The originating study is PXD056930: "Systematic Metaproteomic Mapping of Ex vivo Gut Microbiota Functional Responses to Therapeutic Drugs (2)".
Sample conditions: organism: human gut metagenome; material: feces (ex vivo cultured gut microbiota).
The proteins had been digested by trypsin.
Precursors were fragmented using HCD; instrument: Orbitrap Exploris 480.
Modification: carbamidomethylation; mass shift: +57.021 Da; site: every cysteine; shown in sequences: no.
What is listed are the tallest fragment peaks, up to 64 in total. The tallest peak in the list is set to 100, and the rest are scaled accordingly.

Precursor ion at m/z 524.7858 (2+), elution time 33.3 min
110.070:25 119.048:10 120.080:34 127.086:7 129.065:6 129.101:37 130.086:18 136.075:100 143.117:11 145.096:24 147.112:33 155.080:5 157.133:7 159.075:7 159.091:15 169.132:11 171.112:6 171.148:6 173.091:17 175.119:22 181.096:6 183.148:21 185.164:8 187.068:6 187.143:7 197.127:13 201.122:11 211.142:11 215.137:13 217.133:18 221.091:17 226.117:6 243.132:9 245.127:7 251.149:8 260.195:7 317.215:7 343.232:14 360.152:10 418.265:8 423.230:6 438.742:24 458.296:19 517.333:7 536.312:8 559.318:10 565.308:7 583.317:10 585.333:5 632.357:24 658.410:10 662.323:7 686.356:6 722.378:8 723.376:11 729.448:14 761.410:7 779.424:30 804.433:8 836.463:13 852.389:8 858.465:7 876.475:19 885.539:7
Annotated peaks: immonium F (120.080), y1-H2O (129.101), y1-NH3 (130.086), a2 (145.096), y1 (147.112), b2-H2O (155.080), b2 (173.091), y2 (260.195), y3 (317.215), internal PFD (360.152), y4 (418.265), y8++ (438.742), y5 (517.333), y6 (632.357), y7-H2O (761.410), y7 (779.424), y8-H2O (858.465), y8 (876.475)
Rank 1: ATPFDVTGLK
Confidence: 99%
Formula: C48H77N11O15; Mass error: -2.9 ppm; Share of listed intensity explained: 36%; Bond coverage: 8 of 9; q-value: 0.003; Cleavage: one end was not made by the enzyme